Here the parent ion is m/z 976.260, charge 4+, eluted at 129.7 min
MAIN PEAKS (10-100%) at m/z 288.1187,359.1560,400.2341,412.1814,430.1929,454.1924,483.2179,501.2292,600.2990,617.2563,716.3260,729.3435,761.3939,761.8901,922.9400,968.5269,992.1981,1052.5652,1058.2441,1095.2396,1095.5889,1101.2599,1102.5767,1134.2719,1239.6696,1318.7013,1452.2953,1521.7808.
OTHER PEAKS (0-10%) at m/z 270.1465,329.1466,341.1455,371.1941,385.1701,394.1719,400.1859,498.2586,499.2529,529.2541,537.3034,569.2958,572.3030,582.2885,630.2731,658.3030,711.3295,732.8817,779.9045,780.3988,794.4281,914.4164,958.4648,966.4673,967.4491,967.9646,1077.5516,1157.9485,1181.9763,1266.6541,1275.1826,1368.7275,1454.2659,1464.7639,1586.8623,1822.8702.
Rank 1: TDAAAAVEPTAPAVSAPVK(+58.01)PTVSFTPASPSSSSHVKPQR (25%); alternatively TDAAAAVEPTAPAVSAPVKPTVSFTPASPSSSSHVK(+58.01)PQR (5%); alternatively something else (70%)
Fragment ions, assuming the first:
270.15  PTA internal
288.12  b3
329.15  DAAA internal
341.15  b4-H2O
359.16  b4
371.19  AAVE internal
400.23  y3
412.18  b5-H2O
430.19  b5
483.22  b6-H2O
501.23  b6
537.30  PTAPAV internal
572.30  a7
582.29  b7-H2O
600.30  b7
711.33  b8-H2O
729.34  b8
732.88  y14^2
1095.59  b23^2
1181.98  y35^3
1266.65  y24-H2O^2
1368.73  y26^2
1464.76  y14

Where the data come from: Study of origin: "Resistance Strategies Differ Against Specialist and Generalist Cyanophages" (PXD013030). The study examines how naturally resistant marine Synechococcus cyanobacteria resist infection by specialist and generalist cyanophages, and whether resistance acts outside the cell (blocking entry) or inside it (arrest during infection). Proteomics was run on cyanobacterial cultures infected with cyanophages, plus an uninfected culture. Sample details: organism: Synechococcus; treatment: cyanophage infection. The digest was prepared with trypsin. MS/MS on Q Exactive, fragmentation by HCD.